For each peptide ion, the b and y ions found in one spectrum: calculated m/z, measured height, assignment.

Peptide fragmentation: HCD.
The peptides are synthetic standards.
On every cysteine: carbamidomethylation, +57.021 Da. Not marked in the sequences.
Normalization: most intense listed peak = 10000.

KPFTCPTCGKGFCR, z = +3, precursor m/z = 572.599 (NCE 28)
• 175.119[2000] "y1+"
• 226.155[941] "b2+"
• 334.171[353] "y5++"
• 335.150[235] "y2+"
• 362.682[353] "y6++"
• 373.223[353] "b3+"
• 416.705[235] "b7++"
• 442.697[823] "y7++"
• 474.271[118] "b4+"
• 482.218[235] "y3+"
• 493.221[118] "y8++"
• 496.720[118] "b8++"
• 539.240[3176] "y4+"
• 541.747[2118] "y9++"
• 589.278[118] "b10++"
• 617.789[235] "b11++"
• 621.762[1530] "y10++"
• 634.302[1059] "b5+"
• 667.334[471] "y5+"
• 672.286[3059] "y11++"
• 691.323[235] "b12++"
• 724.356[1647] "y6+"
• 745.820[3999] "y12++"
• 771.339[588] "b13++"
• 794.347[10000] "y13++"
• 832.402[471] "b7+"
• 884.387[1412] "y7+"
• 985.434[235] "y8+"
• 992.433[235] "b8+"
• 1049.454[353] "b9+"
• 1082.487[1412] "y9+"
• 1242.518[235] "y10+"
• 1343.565[118] "y11+"

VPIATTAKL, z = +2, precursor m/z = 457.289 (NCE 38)
• 132.102[1700] "y1+"
• 197.128[5801] "b2+"
• 260.197[10000] "y2+"
• 310.213[700] "b3+"
• 331.234[3301] "y3+"
• 359.229[200] "y7++"
• 381.250[900] "b4+"
• 407.755[2300] "y8++"
• 432.282[2200] "y4+"
• 482.297[100] "b5+"
• 533.329[2200] "y5+"
• 604.366[6802] "y6+"
• 717.451[2600] "y7+"
• 814.503[800] "y8+"

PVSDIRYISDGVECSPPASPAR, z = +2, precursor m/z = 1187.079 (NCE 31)
• 175.119[300] "y1+"
• 343.209[200] "y3+"
• 399.187[200] "b4+"
• 668.373[200] "b6+"
• 695.383[600] "y7+"
• 782.416[200] "y8+"
• 931.447[200] "y17++"
• 942.446[700] "y9+"
• 972.462[200] "b18++"
• 987.989[10000] "y18++"
• 1045.502[300] "y19++"
• 1071.489[200] "y10+"
• 1089.018[200] "y20++"
• 1146.579[3601] "b10+"
• 1227.579[4199] "y12+"
• 1342.606[200] "y13+"
• 1429.638[500] "y14+"
• 1431.711[200] "b13+"
• 1678.774[300] "b15+"
• 1705.785[400] "y16+"

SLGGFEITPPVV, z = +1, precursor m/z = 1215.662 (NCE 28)
• 314.207[400] "y3+"
• 411.260[10000] "y4+"
• 462.235[100] "b5+"
• 512.308[900] "y5+"
• 591.277[400] "b6+"
• 704.361[300] "b7+"
• 805.409[700] "b8+"
• 902.462[300] "b9+"
• 1098.583[200] "b11+"

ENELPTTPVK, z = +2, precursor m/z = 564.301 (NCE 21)
• 147.113[200] "y1+"
• 244.093[500] "b2+"
• 321.695[300] "y6++"
• 343.234[600] "y3+"
• 373.135[1100] "b3+"
• 444.282[200] "y4+"
• 486.219[700] "b4+"
• 545.329[300] "y5+"
• 642.382[10000] "y6+"
• 755.466[1100] "y7+"
• 884.509[800] "y8+"

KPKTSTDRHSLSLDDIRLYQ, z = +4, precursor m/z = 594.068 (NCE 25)
• 147.076[6089] "y1+"
• 310.140[870] "y2+"
• 346.708[217] "y5++"
• 417.898[652] "b11+++"
• 446.909[1740] "b12+++"
• 484.604[870] "b13+++"
• 518.277[435] "y8++"
• 522.946[3479] "b14+++"
• 561.288[2827] "b15+++"
• 561.793[217] "y9++"
• 569.802[435] "b10++"
• 579.325[1522] "y4+"
• 626.344[1087] "b11++"
• 651.017[870] "b17+++"
• 661.851[435] "y11++"
• 669.860[2610] "b12++"
• 688.711[3479] "b18+++"
• 692.409[1305] "y5+"
• 726.402[1087] "b13++"
• 743.066[10000] "b19+++"
• 749.057[435] "y19+++"
• 783.915[870] "b14++"
• 807.436[1305] "y6+"
• 808.431[870] "y13++"
• 841.429[2391] "b15++"
• 922.463[2610] "y7+"

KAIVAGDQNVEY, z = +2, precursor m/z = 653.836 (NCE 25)
• 182.081[4387] "y1+"
• 311.124[2551] "y2+"
• 313.223[1327] "b3+"
• 392.222[306] "b8++"
• 410.192[408] "y3+"
• 412.292[2654] "b4+"
• 449.243[4185] "b9++"
• 483.329[1632] "b5+"
• 498.777[4185] "b10++"
• 524.235[204] "y4+"
• 540.350[204] "b6+"
• 563.299[2449] "b11++"
• 652.294[204] "y5+"
• 655.377[816] "b7+"
• 783.436[1735] "b8+"
• 824.342[306] "y7+"
• 895.379[612] "y8+"
• 897.479[6938] "b9+"
• 994.448[306] "y9+"
• 996.547[10000] "b10+"
• 1125.590[3164] "b11+"

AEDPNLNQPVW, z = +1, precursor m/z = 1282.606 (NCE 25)
• 304.166[200] "y2+"
• 401.218[1500] "y3+"
• 527.210[300] "b5+"
• 529.277[1300] "y4+"
• 640.294[1600] "b6+"
• 643.320[1000] "y5+"
• 754.337[1600] "b7+"
• 756.404[200] "y6+"
• 882.395[10000] "b8+"
• 967.500[2100] "y8+"
• 979.448[400] "b9+"
• 1078.516[2200] "b10+"
• 1082.526[400] "y9+"